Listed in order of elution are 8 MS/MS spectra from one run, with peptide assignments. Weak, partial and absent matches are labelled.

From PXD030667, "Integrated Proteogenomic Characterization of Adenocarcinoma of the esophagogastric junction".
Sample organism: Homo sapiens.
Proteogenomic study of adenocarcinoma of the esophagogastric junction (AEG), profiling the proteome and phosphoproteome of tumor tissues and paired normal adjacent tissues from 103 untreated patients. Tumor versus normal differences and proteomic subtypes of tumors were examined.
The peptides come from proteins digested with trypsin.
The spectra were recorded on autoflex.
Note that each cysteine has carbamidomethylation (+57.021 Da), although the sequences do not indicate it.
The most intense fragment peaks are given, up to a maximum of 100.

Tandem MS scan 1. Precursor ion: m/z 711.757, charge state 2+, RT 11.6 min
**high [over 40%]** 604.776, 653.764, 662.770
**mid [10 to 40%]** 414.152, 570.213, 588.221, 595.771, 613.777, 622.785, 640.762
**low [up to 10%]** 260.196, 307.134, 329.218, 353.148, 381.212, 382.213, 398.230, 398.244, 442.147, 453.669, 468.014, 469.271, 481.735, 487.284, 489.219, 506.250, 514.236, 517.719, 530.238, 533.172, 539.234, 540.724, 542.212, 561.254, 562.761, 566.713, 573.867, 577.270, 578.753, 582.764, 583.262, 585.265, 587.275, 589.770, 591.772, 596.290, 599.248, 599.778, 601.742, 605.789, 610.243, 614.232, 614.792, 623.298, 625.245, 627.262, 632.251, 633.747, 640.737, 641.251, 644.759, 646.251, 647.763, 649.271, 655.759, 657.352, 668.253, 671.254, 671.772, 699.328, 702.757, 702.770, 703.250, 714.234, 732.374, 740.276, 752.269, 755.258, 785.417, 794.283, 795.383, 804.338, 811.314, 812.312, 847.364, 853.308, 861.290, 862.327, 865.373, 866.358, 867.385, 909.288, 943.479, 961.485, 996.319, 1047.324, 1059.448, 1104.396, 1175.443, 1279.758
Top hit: SCGHQTS[Phospho]ASS[Phospho]LK
Confidence: 90%
Elemental formula: C49H85N17O26P2S
Taxon: Homo sapiens
Peak assignments: [(260.196, "y2"), (514.236, "y4"), (585.265, "y5"), (752.269, "y6"), (853.308, "y7"), (1175.443, "y10"), (588.221, "y10^2+"), (668.253, "y11^2+"), (442.147, "b4"), (570.213, "b5"), (671.254, "b6"), (909.288, "b8"), (996.319, "b9"), (329.218, "y3-H3PO4"), (487.284, "y5-H3PO4"), (539.234, "y10-H3PO4^2+"), (740.276, "b7-H3PO4"), (811.314, "b8-H3PO4"), (533.172, "b10-H3PO4^2+"), (414.152, "a4"), (542.212, "a5"), (662.770, "prec-H3PO4^2+"), (702.757, "prec-H2O^2+"), (703.250, "prec-NH3^2+"), (812.312, "b8-H3PO4 isotope")]

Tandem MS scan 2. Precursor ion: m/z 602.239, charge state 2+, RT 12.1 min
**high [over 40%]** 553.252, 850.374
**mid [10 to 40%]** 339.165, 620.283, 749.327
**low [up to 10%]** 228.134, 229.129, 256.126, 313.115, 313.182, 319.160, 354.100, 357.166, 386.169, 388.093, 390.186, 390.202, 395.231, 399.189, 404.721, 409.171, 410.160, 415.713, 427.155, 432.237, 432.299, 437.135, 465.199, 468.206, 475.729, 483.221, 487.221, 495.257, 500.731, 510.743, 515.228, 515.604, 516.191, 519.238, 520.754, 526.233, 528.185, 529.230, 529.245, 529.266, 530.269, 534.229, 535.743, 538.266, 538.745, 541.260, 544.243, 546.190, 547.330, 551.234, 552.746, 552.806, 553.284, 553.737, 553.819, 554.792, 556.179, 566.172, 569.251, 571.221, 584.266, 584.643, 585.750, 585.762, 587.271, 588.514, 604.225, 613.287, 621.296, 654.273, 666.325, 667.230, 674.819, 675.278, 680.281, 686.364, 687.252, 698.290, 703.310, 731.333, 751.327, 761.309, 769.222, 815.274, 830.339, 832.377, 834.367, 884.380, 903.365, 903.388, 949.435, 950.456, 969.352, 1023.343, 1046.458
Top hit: S[Phospho]SVTETEADGK
Confidence: 75%
Lower-ranked matches: SS[Phospho]VTETEADGK (25%)
The fragments leave the site open.
Taxon: Homo sapiens
Peak assignments, taking the likeliest candidate: [(319.160, "y3"), (390.202, "y4"), (519.238, "y5"), (620.283, "y6"), (749.327, "y7"), (850.374, "y8"), (949.435, "y9"), (354.100, "b3"), (832.377, "y8-H2O"), (256.126, "b3-H3PO4"), (437.135, "b4-H2O"), (587.271, "b6-H3PO4"), (667.230, "b6-H2O"), (553.252, "prec-H3PO4^2+")]

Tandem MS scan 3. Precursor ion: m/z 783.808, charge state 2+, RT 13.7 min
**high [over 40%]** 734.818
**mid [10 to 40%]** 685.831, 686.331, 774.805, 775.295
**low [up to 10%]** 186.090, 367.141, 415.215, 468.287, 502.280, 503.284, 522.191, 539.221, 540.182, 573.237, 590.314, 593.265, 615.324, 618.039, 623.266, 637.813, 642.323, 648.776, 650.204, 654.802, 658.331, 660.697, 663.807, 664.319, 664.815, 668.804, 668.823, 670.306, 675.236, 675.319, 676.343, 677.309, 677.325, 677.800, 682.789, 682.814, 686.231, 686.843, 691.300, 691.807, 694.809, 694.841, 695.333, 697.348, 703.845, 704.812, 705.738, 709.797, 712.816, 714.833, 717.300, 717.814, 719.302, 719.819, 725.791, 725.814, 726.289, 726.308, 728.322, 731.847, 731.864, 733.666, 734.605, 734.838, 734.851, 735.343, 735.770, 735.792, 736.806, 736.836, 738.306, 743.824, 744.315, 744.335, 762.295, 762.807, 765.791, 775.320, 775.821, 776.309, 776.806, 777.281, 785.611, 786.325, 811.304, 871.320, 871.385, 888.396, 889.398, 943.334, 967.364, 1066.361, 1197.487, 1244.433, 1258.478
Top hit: DRTS[Phospho]RDSS[Phospho]PVMR
Confidence: 50%
Lower-ranked matches: DRT[Phospho]SRDSS[Phospho]PVMR (20%); DRTS[Phospho]RDS[Phospho]SPVMR (10%)
The fragments leave the site open.
Peak assignments, taking the likeliest candidate: [(502.280, "y4"), (726.289, "y11^2+"), (540.182, "b4"), (811.304, "b6"), (658.331, "y6-H3PO4"), (738.306, "y6-H2O"), (1197.487, "y10-H3PO4"), (677.309, "y11-H3PO4^2+"), (717.300, "y11-H2O^2+"), (967.364, "b8-H3PO4"), (1244.433, "b10-NH3"), (734.818, "prec-H3PO4^2+"), (774.805, "prec-H2O^2+"), (775.295, "prec-NH3^2+")]

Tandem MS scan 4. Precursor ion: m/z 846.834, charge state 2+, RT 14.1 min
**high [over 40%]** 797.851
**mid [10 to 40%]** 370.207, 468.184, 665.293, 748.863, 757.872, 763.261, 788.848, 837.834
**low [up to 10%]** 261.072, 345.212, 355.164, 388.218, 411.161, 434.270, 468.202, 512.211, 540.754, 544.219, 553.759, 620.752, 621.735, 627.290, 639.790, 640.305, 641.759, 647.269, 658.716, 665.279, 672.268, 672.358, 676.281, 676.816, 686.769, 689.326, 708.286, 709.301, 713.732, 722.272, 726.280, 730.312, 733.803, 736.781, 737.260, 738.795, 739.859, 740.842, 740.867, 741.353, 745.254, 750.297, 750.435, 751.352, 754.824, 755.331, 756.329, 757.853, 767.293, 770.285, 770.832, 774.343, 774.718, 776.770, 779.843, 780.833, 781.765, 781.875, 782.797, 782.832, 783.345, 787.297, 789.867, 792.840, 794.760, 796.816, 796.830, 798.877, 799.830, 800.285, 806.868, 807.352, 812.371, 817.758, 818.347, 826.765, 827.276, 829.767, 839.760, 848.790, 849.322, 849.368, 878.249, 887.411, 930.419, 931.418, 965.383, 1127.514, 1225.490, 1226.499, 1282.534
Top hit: EIEHSS[Phospho]PPSHS[Phospho]PKT
Confidence: 50%
Lower-ranked matches: EIEHS[Phospho]SPPSHS[Phospho]PKT (35%)
The fragments leave the site open.
Taxon: Homo sapiens
Peak assignments, taking the likeliest candidate: [(345.212, "y3"), (512.211, "y4"), (930.419, "y8"), (763.261, "b6"), (787.297, "b13^2+"), (665.293, "b6-H3PO4"), (745.254, "b6-H2O"), (797.851, "prec-H3PO4^2+"), (837.834, "prec-H2O^2+"), (931.418, "y8 isotope")]

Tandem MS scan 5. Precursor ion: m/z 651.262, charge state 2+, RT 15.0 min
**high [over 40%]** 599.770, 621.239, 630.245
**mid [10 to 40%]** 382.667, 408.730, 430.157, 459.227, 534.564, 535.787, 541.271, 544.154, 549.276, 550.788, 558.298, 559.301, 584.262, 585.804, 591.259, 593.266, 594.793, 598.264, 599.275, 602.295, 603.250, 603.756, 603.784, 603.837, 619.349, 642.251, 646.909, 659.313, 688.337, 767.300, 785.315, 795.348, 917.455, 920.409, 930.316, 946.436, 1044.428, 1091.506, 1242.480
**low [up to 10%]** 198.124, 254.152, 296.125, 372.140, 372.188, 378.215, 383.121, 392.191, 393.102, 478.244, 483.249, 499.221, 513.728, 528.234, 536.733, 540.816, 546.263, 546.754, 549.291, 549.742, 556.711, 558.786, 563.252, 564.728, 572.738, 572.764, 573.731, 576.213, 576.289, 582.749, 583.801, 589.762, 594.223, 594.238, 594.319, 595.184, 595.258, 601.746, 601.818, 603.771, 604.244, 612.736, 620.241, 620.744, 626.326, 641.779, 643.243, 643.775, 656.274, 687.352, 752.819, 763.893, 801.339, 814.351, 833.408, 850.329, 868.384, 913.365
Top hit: QEMQEVQSS[Phospho]R
Confidence: 45%
Lower-ranked matches: QEMQEVQS[Phospho]SR (40%)
The fragments leave the site open.
Taxon: Homo sapiens
Peak assignments, taking the likeliest candidate: [(656.274, "y5"), (785.315, "y6"), (913.365, "y7"), (1044.428, "y8"), (459.227, "y4-H3PO4"), (558.298, "y5-H3PO4"), (687.352, "y6-H3PO4"), (767.300, "y6-H2O"), (946.436, "y8-H3PO4"), (642.251, "prec-H2O^2+")]

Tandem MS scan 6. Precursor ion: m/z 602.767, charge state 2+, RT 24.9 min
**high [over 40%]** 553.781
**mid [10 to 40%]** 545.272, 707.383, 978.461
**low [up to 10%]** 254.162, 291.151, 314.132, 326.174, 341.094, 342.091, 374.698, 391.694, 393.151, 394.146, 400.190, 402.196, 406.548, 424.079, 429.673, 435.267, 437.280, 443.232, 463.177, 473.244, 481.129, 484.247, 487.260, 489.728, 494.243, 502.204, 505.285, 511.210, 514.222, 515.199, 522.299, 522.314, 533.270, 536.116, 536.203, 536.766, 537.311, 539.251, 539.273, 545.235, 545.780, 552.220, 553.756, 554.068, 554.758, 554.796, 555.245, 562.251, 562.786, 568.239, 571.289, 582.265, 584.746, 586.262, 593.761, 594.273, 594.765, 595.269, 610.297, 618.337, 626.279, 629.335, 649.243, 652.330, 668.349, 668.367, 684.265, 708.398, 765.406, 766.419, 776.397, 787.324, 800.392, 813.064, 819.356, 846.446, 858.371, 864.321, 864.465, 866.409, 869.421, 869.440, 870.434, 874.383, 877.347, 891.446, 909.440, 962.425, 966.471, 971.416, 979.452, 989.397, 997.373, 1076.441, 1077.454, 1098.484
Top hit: KSDS[Phospho]NASFLR
Confidence: 98%
Elemental formula: C47H78N15O20P
Taxon: Homo sapiens
Peak assignments: [(435.267, "y3"), (522.299, "y4"), (707.383, "y6"), (874.383, "y7"), (989.397, "y8"), (1076.441, "y9"), (505.285, "y4-NH3"), (776.397, "y7-H3PO4"), (891.446, "y8-H3PO4"), (971.416, "y8-H2O"), (978.461, "y9-H3PO4"), (489.728, "y9-H3PO4^2+"), (314.132, "b3-NH3"), (400.190, "b4-H3PO4"), (481.129, "b4-NH3"), (514.222, "b5-H3PO4"), (819.356, "b8-H3PO4"), (553.781, "prec-H3PO4^2+"), (593.761, "prec-H2O^2+")]

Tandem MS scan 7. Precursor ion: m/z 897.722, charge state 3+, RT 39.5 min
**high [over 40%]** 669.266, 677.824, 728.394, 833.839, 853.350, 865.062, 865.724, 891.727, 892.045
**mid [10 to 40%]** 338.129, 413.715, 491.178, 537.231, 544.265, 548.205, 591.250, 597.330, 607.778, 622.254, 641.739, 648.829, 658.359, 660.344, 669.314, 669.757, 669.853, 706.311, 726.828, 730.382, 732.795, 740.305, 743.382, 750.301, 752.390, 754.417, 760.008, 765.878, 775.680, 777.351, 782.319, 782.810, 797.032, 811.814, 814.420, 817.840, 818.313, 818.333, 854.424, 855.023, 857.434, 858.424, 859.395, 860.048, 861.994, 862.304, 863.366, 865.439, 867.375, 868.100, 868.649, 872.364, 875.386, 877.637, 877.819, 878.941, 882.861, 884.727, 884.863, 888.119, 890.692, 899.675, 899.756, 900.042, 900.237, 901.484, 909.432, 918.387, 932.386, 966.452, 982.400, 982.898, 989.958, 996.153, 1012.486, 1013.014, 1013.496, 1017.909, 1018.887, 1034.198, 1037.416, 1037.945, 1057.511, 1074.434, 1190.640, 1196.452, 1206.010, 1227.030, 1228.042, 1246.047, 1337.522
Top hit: T[Phospho]HTDSSEKELEPEAAEEALENGPK
Confidence: 75%
Lower-ranked matches: THTDS[Phospho]SEKELEPEAAEEALENGPK (5%); THT[Phospho]DSSEKELEPEAAEEALENGPK (5%)
The fragments leave the site open.
Taxon: Homo sapiens
Peak assignments, taking the likeliest candidate: [(544.265, "y5"), (728.394, "y7"), (857.434, "y8"), (1057.511, "y10"), (677.824, "y13^2+"), (548.205, "b9^2+"), (1337.522, "b11"), (669.266, "b11^2+"), (782.319, "b13^2+"), (817.840, "b14^2+"), (853.350, "b15^2+"), (982.400, "b17^2+"), (1017.909, "b18^2+"), (1074.434, "b19^2+"), (669.314, "y13-NH3^2+"), (854.424, "y16-H2O^2+"), (865.062, "prec-H3PO4^3+"), (891.727, "prec-H2O^3+"), (892.045, "prec-NH3^3+"), (982.898, "b17^2+ isotope")]

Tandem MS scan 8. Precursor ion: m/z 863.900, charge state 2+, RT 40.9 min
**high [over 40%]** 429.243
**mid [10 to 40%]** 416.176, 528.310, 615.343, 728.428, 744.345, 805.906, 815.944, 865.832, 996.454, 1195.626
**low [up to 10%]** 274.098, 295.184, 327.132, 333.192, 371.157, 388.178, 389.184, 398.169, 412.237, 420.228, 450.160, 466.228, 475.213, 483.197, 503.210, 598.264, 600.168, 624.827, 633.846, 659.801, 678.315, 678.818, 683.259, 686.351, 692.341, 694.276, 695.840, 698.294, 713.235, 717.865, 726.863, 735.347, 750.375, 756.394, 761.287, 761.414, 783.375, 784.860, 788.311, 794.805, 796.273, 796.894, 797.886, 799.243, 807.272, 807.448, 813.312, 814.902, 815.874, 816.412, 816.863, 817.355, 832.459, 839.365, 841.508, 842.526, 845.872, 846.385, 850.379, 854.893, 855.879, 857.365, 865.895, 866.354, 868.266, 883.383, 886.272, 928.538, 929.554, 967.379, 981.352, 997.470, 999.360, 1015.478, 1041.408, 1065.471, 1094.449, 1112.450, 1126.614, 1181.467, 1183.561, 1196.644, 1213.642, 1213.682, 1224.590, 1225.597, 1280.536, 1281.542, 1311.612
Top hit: ASEGASS[Phospho]ESLLSVPGQK
Confidence: 98%
Elemental formula: C68H116N19O31P
Taxon: Homo sapiens
Peak assignments: [(429.243, "y4"), (528.310, "y5"), (615.343, "y6"), (728.428, "y7"), (841.508, "y8"), (928.538, "y9"), (1224.590, "y11"), (1311.612, "y12"), (784.860, "y15^2+"), (416.176, "b5"), (503.210, "b6"), (799.243, "b8"), (886.272, "b9"), (999.360, "b10"), (1112.450, "b11"), (1126.614, "y11-H3PO4"), (1213.642, "y12-H3PO4"), (327.132, "b4-H2O"), (398.169, "b5-H2O"), (788.311, "b9-H3PO4"), (868.266, "b9-H2O"), (981.352, "b10-H2O"), (1094.449, "b11-H2O"), (1181.467, "b12-H2O"), (1280.536, "b13-H2O"), (388.178, "a5"), (475.213, "a6"), (814.902, "prec-H3PO4^2+"), (854.893, "prec-H2O^2+"), (1225.597, "y11 isotope"), (1281.542, "b13-H2O isotope")]